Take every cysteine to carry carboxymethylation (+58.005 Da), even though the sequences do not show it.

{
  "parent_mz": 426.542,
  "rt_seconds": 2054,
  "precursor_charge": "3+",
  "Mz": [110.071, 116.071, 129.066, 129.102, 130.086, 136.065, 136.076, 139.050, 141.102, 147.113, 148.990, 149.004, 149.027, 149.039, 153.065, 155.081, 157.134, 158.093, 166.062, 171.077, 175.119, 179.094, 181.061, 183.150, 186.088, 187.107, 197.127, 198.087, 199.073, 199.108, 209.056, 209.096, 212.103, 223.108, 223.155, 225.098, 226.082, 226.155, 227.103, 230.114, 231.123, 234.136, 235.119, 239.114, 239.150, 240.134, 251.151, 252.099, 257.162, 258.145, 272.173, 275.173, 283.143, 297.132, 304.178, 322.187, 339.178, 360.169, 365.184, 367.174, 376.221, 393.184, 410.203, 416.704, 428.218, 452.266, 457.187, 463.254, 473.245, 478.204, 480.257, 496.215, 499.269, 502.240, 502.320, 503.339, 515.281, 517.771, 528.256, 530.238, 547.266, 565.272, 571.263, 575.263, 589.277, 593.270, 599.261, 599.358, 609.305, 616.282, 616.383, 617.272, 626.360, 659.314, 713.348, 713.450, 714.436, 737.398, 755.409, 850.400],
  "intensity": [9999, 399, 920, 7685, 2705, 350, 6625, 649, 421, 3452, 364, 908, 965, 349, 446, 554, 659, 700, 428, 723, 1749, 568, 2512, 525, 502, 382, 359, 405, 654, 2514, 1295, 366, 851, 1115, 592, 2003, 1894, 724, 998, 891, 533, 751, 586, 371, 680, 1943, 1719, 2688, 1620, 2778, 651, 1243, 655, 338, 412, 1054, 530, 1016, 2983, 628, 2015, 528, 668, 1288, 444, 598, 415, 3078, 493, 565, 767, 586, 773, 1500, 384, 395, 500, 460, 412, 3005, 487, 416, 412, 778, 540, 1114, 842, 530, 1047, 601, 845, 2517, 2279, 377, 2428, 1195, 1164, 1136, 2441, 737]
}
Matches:
#1 ENALHSYSTQK	firm
Mods: none
Chemical formula: C54H84N16O20
Calculated mass: 1276.6048 Da
Residues whose order the peaks leave open: E1-N2, A3-L4, S6-Y7
Fragment annotation: 147.113 -> y1, 275.173 -> y2, 376.221 -> y3, 463.254 -> y4, 713.348 -> y6, 850.400 -> y7, 517.771 -> y9^2+, 428.218 -> b4, 565.272 -> b5, 283.143 -> b5^2+, 129.102 -> y1-H2O, 130.086 -> y1-NH3, 257.162 -> y2-H2O, 258.145 -> y2-NH3, 416.704 -> y7-H2O^2+, 473.245 -> y8-H2O^2+, 226.082 -> b2-H2O, 410.203 -> b4-H2O, 547.266 -> b5-H2O, 322.187 -> int ALH, 110.071 -> Imm-H, 136.076 -> Imm-Y

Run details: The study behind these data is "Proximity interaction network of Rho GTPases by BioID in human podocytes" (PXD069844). Taxon: Homo sapiens. Sample conditions: material: immortalized podocytes, streptavidin pulldown. Enzyme: trypsin. Instrument = Orbitrap Fusion.